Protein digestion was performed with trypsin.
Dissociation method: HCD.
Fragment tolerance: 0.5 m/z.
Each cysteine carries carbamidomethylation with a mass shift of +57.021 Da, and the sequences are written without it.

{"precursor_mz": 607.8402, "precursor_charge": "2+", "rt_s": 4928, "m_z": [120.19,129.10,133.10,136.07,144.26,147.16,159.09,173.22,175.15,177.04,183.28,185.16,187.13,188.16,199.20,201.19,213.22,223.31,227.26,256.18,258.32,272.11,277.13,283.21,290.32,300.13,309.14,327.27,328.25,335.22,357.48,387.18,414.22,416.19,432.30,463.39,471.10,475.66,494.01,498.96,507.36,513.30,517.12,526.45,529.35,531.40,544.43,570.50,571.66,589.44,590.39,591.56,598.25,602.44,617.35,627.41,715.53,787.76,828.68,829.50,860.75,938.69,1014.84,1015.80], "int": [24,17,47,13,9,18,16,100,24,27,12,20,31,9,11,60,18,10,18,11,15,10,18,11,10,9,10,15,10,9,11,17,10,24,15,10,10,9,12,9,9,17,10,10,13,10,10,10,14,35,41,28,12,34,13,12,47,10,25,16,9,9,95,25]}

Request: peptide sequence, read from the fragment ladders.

The precursor appears at m/z 607.8402 with charge 2+; its neutral mass is 1213.666 Da.

y series, C-terminal end first, starting from the mass of water plus a proton (19.018):
y1 175.15: +156.13 = R
y3 416.19: +241.04 = a gap, perhaps K/Q + L/I
y4 531.40: +115.21 = D
y5 602.44: +71.04 = A
y6 715.53: +113.09 = L/I
y7 828.68: +113.15 = L/I
y 1014.84: +186.16 = a gap, perhaps W, or A + D, or E + G, or S + V
MH+ exceeds the last y ion by 199.83, corresponding to a gap, perhaps A + E, or L/I + S, or T + V

b series, read from the N-terminus, beginning at a proton (1.007):
b2 201.19: +200.18 = a gap, perhaps A + E, or L/I + S, or T + V
b3 258.32: +57.13 = G
b4 387.18: +128.86 = E

Reading, N- to C-terminus: [200.18 Da]GELLAD[241.04 Da]R (unresolved stretches are given as masses). Read L as L or I.

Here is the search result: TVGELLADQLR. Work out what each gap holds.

TV weighs 200.116, for the gap of 200.18.
QL weighs 241.143, for the gap of 241.04.
Its calculated mass is 1213.667 Da, and the precursor gives 1213.666.

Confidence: 0.99
Peaks accounted for:
173.22: a2
1014.84: y9
201.19: b2
715.53: y6
602.44: y5
1015.80: y9 M+1
828.68: y7
416.19: y3
175.15: y1
387.18: b4
829.50: y7 M+1
258.32: b3
183.28: b2-H2O
531.40: y4